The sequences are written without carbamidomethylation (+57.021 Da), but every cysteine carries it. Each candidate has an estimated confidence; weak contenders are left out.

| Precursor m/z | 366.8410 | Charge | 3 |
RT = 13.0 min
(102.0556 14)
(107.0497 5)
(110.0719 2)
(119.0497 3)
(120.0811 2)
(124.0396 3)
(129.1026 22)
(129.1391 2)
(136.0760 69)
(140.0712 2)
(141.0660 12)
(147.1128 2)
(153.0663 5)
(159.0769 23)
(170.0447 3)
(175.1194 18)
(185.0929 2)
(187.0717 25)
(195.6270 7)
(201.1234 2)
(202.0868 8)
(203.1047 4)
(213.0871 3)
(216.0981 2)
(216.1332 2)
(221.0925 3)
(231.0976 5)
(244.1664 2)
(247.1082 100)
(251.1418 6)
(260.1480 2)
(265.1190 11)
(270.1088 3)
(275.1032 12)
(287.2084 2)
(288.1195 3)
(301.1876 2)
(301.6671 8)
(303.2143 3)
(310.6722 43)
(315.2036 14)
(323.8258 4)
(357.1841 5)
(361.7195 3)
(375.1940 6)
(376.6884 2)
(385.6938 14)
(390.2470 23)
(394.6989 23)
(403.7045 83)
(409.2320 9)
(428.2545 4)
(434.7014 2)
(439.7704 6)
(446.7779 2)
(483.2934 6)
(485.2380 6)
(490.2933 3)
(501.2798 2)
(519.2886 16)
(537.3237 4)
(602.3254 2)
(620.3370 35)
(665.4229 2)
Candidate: EYGETESKR [0.99]
Mods: none
Calculated monoisotopic mass: 1097.4989 Da
Precursor error: +2.0 ppm
Bonds covered: 8 of 8
Taxon: Homo sapiens
Measured neutral mass: 1097.501 Da
Stretches of unproven order: none
Ion assignments:
m/z 102.0556: a1
m/z 136.0760: immonium Y
m/z 159.0769: internal GE-CO
m/z 175.1194: y1
m/z 187.0717: internal GE
m/z 195.6270: y3²⁺
m/z 203.1047: internal ET-CO
m/z 213.0871: internal ET-H2O
m/z 216.1332: internal SK
m/z 221.0925: internal YG
m/z 231.0976: internal ET
m/z 251.1418: y4-H2O²⁺
m/z 260.1480: y4²⁺
m/z 265.1190: a2
m/z 270.1088: internal GET-H2O
m/z 275.1032: b2-H2O
m/z 288.1195: internal GET
m/z 301.6671: y5-H2O²⁺
m/z 303.2143: y2
m/z 310.6722: y5²⁺
m/z 323.8258: y8³⁺
m/z 375.1940: y6²⁺
m/z 390.2470: y3
m/z 394.6989: y7-H2O²⁺
m/z 403.7045: y7²⁺
m/z 485.2380: y8²⁺
m/z 501.2798: y4-H2O
m/z 519.2886: y4
m/z 602.3254: y5-H2O
m/z 620.3370: y5

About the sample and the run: Origin (species): Homo sapiens. Experimental condition: strain: HUVEC; material: endothelial cell lysate immunoprecipitate; treatment: VEGF; time: 60 min; extract: control IP (mouse IgG); method: nanoLC-MS/MS Q Exactive, label-free DDA. Digestion was done with trypsin. Fragmentation was carried out by HCD.